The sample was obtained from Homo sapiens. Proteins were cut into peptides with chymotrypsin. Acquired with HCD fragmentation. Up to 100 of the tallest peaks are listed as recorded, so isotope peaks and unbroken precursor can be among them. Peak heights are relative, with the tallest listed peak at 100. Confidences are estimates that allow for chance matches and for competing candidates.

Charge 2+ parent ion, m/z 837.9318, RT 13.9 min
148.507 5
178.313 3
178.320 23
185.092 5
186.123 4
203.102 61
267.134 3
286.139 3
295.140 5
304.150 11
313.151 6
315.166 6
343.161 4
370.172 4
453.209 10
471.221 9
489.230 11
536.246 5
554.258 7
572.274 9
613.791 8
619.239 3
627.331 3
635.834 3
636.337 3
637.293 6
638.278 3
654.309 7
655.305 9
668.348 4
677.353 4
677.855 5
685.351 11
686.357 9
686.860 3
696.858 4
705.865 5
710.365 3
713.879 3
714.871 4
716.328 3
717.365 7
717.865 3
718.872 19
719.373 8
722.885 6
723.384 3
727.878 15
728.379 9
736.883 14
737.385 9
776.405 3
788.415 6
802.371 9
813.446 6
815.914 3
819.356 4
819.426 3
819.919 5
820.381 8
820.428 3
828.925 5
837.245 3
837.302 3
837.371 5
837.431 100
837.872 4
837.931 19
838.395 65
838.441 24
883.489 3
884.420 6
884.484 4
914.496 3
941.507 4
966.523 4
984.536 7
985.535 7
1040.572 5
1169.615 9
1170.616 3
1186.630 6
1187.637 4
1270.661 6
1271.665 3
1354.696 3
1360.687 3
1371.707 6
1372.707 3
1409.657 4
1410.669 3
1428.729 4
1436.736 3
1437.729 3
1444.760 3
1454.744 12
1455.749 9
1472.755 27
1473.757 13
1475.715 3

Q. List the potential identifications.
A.
1. KADSSPVKAGVETTTPS (99%)

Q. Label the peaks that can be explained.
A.
y2-H2O: 185.092
y2: 203.102
y3-H2O: 286.139
y3: 304.150
b3: 315.166
b5-H2O: 471.221
b5: 489.230
b13 2+: 635.834
b13 2+ iso1: 636.337
b14-H2O 2+: 677.353
b14-H2O 2+ iso1: 677.855
b7: 685.351
b7 iso1: 686.357
b15-H2O 2+: 727.878
b15-H2O 2+ iso1: 728.379
b15 2+: 736.883
b15 2+ iso1: 737.385
b16-H2O 2+: 776.405
b8: 813.446
prec-H2O 2+: 828.925
prec 2+: 837.931
b9: 884.484
b10: 941.507
b11: 1040.572
b12: 1169.615
b12 iso1: 1170.616
y12: 1186.630
y12 iso1: 1187.637
b13: 1270.661
b13 iso1: 1271.665
y14: 1360.687
b14: 1371.707
b14 iso1: 1372.707
a15: 1444.760
b15-H2O: 1454.744
b15-H2O iso1: 1455.749
b15: 1472.755
b15 iso1: 1473.757
y15: 1475.715